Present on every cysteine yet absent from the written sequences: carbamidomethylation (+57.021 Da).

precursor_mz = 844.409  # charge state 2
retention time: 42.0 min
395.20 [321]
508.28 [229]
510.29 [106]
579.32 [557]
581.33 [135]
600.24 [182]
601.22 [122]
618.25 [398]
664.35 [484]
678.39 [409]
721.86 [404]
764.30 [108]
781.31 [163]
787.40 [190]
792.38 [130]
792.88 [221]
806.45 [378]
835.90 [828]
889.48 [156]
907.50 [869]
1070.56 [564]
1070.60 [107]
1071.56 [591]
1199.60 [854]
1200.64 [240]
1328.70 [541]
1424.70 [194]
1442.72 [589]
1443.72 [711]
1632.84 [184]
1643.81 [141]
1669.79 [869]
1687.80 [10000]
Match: NMDKEYTQVALYGR - very high, 99%
Monoisotopic mass: 1686.8036 Da; Share of listed intensity explained: 86%; Bond coverage: 10 of 13; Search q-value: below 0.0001; Neutral mass: 1686.803 Da
Labelled peaks: 395.20 (y3) | 508.28 (y4) | 579.32 (y5) | 678.39 (y6) | 806.45 (y7) | 907.50 (y8) | 1070.56 (y9) | 1199.60 (y10) | 664.35 (y11²⁺) | 1442.72 (y12) | 721.86 (y12²⁺) | 618.25 (b5) | 781.31 (b6) | 889.48 (y8-H2O) | 1424.70 (y12-H2O) | 600.24 (b5-H2O) | 601.22 (b5-NH3) | 835.90 (prec-NH3²⁺) | 1687.80 (prec) | 1071.56 (y9 isotope) | 1443.72 (y12 isotope)

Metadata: Protease for the digest: trypsin. The spectra were recorded on timsTOF Pro.